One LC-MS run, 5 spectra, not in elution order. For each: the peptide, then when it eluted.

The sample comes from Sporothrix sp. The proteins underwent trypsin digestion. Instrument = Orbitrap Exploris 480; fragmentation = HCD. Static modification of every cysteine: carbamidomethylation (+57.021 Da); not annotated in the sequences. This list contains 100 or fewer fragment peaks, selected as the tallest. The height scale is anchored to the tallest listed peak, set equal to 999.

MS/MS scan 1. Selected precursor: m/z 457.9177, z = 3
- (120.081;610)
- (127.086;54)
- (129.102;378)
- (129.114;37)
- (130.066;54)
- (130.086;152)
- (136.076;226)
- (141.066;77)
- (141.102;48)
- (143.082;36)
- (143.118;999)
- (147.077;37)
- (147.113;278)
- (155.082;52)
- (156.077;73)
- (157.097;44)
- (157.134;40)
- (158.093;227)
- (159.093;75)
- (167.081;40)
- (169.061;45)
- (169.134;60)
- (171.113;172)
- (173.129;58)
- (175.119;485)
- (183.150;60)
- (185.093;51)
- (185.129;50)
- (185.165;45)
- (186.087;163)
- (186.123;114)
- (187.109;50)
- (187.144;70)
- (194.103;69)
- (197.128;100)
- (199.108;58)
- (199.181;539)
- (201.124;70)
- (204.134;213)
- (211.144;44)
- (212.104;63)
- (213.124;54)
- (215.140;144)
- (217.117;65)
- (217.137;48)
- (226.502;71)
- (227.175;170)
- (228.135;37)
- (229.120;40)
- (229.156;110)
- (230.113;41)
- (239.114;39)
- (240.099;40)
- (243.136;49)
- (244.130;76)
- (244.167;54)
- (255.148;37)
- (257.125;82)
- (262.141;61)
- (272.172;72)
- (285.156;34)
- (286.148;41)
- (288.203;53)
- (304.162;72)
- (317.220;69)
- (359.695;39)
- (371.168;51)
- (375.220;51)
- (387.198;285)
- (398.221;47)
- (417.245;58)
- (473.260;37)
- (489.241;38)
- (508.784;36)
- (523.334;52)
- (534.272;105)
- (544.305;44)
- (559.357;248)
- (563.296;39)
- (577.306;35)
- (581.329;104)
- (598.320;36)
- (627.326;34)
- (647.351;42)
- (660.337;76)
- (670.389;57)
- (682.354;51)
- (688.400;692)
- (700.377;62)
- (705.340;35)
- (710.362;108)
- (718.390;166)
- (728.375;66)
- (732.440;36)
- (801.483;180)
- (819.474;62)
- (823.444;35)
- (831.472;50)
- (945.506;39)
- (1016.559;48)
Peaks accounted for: y1-H2O 129.10 | y1-NH3 130.09 | imm Y 136.08 | a2 143.12 | y1 147.11 | b2 171.11 | y2-NH3 201.12 | internal-NAA 257.13 | b3 285.16 | y6^2+ 359.70 | internal-NAAN 371.17 | y8^2+ 473.26 | y9^2+ 508.78 | y10^2+ 544.31 | y5 581.33 | y6-H2O 700.38 | y6 718.39 | y7 831.47 | y8 945.51 | y9 1016.56
Rank 1: GLNAANLHSYLAK
Estimated probability: 99%
Could also be: none close
Retention time: 58.1 min

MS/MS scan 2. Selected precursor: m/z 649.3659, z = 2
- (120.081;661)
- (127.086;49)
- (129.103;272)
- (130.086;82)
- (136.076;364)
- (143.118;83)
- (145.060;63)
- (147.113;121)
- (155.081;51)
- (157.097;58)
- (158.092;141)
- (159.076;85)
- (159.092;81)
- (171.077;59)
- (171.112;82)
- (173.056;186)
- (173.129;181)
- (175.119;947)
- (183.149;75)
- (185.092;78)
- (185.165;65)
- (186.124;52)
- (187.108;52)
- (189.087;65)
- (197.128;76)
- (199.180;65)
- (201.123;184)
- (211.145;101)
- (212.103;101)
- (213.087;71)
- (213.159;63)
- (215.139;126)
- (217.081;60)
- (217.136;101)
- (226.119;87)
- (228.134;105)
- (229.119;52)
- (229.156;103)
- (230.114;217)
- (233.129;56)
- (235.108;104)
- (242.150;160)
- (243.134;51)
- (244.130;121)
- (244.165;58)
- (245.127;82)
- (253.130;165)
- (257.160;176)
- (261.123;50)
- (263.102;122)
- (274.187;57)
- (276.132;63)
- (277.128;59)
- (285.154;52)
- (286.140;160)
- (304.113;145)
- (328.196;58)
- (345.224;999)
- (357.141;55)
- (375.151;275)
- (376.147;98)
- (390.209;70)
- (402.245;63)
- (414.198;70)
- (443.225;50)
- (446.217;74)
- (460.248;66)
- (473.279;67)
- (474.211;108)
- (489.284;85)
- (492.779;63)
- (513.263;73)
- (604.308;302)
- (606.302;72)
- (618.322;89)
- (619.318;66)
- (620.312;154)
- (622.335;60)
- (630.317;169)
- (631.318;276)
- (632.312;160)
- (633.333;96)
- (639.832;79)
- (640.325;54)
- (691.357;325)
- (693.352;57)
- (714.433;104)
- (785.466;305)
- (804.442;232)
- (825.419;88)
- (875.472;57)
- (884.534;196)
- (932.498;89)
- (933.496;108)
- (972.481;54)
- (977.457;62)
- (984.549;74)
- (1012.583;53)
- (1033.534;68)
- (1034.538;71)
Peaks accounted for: a1 145.06 | y1-NH3 158.09 | b1 173.06 | y1 175.12 | b2 286.14 | y3 402.25 | b3 414.20 | y4 473.28 | b4 513.26 | y6 714.43 | y7 785.47 | y8 884.53 | y9 1012.58
Rank 1: [Carbamyl]-ELQVAQLAVQR
Estimated probability: 90%
Could also be: none close
Retention time: 77.8 min

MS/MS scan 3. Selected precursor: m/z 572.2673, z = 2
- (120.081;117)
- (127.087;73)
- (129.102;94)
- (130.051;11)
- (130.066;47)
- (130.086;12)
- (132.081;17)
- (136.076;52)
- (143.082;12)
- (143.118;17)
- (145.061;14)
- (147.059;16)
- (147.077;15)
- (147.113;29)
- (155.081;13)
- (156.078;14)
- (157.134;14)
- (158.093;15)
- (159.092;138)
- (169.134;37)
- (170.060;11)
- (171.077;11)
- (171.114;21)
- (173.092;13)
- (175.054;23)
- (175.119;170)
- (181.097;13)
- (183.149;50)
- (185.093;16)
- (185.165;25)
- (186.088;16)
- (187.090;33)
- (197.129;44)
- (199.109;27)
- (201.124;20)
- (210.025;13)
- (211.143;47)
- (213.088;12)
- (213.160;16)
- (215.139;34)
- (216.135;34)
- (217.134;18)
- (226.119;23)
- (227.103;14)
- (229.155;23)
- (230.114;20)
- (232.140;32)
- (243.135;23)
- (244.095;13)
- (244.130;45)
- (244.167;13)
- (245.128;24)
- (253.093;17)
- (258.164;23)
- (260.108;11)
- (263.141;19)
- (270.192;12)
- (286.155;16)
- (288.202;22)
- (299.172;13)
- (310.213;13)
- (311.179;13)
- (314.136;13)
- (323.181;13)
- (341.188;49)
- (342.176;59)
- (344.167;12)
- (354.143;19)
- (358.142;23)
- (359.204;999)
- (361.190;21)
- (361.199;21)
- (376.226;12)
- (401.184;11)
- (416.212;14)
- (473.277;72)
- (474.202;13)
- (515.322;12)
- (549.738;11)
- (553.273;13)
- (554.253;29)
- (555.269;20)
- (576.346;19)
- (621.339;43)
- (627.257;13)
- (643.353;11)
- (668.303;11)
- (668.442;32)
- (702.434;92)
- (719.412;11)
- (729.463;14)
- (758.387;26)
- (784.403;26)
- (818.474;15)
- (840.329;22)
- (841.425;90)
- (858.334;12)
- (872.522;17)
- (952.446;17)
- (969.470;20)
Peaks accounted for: imm F 120.08 | imm Y 136.08 | a1 147.06 | y1-NH3 158.09 | b1 175.05 | y1 175.12 | y2 232.14 | y3 361.19 | y5 621.34 | y6 784.40 | y7 841.43 | y8-NH3 952.45 | y8 969.47
Rank 1: [Carbamyl]-MQGYFIEGR
Estimated probability: 90%
Could also be: none close
Retention time: 76.9 min

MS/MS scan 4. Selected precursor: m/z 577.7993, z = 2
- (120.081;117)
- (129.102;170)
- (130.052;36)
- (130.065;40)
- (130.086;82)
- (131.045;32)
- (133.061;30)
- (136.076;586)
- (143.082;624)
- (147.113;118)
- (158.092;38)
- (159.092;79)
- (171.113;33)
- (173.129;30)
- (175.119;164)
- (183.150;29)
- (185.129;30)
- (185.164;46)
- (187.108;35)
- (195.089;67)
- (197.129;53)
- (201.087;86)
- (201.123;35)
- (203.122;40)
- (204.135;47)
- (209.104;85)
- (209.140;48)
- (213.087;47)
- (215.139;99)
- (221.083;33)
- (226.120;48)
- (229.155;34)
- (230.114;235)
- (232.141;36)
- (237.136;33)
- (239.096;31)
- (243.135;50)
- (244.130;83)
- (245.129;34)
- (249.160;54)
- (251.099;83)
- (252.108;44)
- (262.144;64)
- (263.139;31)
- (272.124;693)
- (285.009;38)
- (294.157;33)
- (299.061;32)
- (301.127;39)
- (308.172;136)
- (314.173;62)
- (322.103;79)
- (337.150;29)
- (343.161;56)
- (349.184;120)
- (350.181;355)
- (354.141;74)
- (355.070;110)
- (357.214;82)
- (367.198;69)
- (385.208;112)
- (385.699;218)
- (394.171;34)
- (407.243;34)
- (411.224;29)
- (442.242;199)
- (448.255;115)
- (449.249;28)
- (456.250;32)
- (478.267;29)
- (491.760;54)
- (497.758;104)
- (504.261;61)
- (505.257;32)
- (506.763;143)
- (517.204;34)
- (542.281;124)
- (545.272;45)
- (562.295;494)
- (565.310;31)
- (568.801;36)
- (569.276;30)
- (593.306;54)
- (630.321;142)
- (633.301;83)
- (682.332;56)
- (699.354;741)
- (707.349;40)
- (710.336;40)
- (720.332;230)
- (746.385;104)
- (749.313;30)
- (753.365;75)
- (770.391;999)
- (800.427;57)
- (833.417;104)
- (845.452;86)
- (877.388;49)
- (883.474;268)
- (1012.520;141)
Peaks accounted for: b2 143.08 | y1-NH3 158.09 | y1 175.12 | internal-IA 185.13 | internal-VS 187.11 | internal-AE 201.09 | internal-AH 209.10 | internal-EI-CO 215.14 | internal-EI 243.14 | a3 244.13 | internal-HN 252.11 | b3 272.12 | internal-AEI 314.17 | y3 349.18 | y6^2+ 350.18 | a4 357.21 | b4-H2O 367.20 | b4 385.21 | y7^2+ 385.70 | y8^2+ 442.24 | y4 448.26 | b5 456.25 | y9-H2O^2+ 497.76 | y9^2+ 506.76 | y10^2+ 542.28 | y5-NH3 545.27 | y5 562.30 | a6 565.31 | b6 593.31 | y6-NH3 682.33 | y6 699.35 | b7 707.35 | y7-NH3 753.37 | y7 770.39 | y8 883.47 | y9 1012.52
Rank 1: AAEIAHNVSSR
Estimated probability: 99%
Could also be: none close
Retention time: 46.1 min

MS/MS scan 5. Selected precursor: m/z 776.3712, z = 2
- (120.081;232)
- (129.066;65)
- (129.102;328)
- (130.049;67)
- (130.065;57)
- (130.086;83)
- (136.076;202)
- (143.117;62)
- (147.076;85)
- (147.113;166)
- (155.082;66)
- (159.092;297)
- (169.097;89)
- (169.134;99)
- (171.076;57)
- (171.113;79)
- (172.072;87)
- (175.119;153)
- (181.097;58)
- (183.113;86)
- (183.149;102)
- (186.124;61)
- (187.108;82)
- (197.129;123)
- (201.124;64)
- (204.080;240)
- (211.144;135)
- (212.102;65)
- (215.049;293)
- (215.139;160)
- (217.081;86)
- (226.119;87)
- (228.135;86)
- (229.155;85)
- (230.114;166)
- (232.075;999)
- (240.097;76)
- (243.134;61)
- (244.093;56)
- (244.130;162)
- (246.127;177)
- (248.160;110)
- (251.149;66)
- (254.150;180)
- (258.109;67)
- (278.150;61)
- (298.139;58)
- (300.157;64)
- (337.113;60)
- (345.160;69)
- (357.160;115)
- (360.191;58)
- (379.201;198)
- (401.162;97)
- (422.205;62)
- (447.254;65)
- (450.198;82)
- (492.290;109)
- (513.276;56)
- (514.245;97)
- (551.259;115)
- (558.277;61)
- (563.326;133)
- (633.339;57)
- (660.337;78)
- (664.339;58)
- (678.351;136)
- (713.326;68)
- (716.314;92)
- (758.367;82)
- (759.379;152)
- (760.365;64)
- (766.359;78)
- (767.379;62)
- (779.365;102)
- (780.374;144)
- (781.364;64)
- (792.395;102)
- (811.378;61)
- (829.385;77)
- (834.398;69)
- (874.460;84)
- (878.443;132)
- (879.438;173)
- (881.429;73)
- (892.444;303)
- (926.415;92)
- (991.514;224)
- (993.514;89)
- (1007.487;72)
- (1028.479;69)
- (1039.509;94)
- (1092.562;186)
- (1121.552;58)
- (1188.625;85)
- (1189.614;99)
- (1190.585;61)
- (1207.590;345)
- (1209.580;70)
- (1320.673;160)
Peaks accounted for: y1-H2O 129.10 | y1-NH3 130.09 | y1 147.11 | a2 204.08 | b2 232.08 | y2 248.16 | internal-DAI 300.16 | b3 345.16 | y3 379.20 | y4 492.29 | y5 563.33 | y6-H2O 660.34 | y6 678.35 | y8 892.44 | y9 991.51 | y10 1092.56 | y11 1207.59 | y12 1320.67
Rank 1: ACIDTVDVDAIMTK
Estimated probability: 99%
Could also be: none close
Retention time: 75.4 min